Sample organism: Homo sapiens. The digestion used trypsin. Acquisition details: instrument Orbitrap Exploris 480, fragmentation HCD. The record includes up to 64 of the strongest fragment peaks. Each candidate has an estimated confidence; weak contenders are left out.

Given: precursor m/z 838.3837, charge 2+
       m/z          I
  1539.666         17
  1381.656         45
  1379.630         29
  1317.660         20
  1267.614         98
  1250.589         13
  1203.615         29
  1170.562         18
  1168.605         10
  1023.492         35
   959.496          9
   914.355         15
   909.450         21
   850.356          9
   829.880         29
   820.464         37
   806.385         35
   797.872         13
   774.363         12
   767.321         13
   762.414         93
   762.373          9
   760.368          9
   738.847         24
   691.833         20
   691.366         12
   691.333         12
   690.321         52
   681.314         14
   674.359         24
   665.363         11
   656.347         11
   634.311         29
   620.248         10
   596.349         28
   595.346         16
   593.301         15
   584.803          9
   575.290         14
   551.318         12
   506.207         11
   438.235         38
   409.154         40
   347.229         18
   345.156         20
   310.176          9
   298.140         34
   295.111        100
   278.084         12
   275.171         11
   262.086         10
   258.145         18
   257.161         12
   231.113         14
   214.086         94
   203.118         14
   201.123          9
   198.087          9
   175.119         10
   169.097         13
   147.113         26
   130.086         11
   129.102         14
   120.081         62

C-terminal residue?
That is lysine (K).

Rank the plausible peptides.
1. FM(ox)NPFNM(ox)PNLYQK	high

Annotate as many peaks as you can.
immonium F (120.08), y1-H2O (129.10), y1-NH3 (130.09), y1 (147.11), b2-CH4SO (231.11), y2-H2O (257.16), y2-NH3 (258.15), internal M(ox)N (262.09), y2 (275.17), b2 (295.11), b3-CH4SO (345.16), b3 (409.15), y3 (438.24), b4 (506.21), y4 (551.32), y10++ (634.31), y5 (665.36), y11++ (691.33), y11++ iso1 (691.83), y6 (762.41), b6 (767.32), parent-CH4SO++ (806.39), b7-CH4SO (850.36), y7 (909.45), b7 (914.36), y8-CH4SO (959.50), y8 (1023.49), y9 (1170.56), y10-CH4SO (1203.62), y10-NH3 (1250.59), y10 (1267.61), y11-CH4SO (1317.66), y11 (1381.66)

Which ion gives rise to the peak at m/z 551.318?
The identity of the m/z 551.318 peak is y4: the last 4 residues (LYQK), charge 1+.

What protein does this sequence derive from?
Stress-induced-phosphoprotein 1 (STIP1, P31948), residues 124 to 136.

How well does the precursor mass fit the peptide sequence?
The theoretical m/z is 838.3840, which gives an error of -0.4 ppm.

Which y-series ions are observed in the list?
y1, y2, y3, y4, y5, y6, y7, y8, y9, y10 and y11.